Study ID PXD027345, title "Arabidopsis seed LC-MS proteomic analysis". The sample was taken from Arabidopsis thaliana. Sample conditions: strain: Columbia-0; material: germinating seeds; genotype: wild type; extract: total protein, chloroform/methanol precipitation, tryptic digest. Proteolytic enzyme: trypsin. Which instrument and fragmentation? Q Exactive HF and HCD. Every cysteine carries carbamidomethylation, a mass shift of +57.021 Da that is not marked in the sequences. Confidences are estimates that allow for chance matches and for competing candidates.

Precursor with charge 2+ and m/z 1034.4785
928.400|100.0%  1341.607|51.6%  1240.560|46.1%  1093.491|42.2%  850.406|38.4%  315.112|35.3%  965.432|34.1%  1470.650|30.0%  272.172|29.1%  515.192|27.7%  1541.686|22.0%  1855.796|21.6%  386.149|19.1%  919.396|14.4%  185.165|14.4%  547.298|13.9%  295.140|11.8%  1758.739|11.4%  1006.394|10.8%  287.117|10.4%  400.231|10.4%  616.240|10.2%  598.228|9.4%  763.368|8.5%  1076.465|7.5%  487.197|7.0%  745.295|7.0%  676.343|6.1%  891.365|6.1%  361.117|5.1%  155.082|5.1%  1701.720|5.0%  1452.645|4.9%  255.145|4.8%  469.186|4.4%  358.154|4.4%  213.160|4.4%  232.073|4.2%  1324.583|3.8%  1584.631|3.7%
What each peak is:
m/z 155.08: internal PG
m/z 185.17: a(2)
m/z 213.16: b(2)
m/z 232.07: internal CA
m/z 255.15: y(2)-NH3
m/z 272.17: y(2)
m/z 315.11: internal PGC
m/z 361.12: internal CAE
m/z 386.15: internal PGCA
m/z 400.23: y(3)
m/z 515.19: internal PGCAE
m/z 547.30: y(4)
m/z 616.24: internal PGCAET
m/z 676.34: y(5)
m/z 763.37: y(6)
m/z 850.41: y(7)
m/z 919.40: y(16)-H2O++
m/z 928.40: y(16)++
m/z 965.43: y(8)
m/z 1076.47: y(9)-NH3
m/z 1093.49: y(9)
m/z 1240.56: y(10)
m/z 1324.58: y(11)-NH3
m/z 1341.61: y(11)
m/z 1452.65: y(12)-H2O
m/z 1470.65: y(12)
m/z 1541.69: y(13)
m/z 1701.72: y(14)
m/z 1758.74: y(15)
m/z 1855.80: y(16)
Peptide candidates: {"VIPGCAETFQDSSEFQPR": "high, 99%"}
Elemental formula: C89H134N24O31S
Precursor mass error: +2.8 ppm
Intensity explained: 89%
Bond coverage: 15 of 17
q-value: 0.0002
Neutral mass: 2066.942 Da
Order not fixed by the main ion series: V1-I2, P17-R18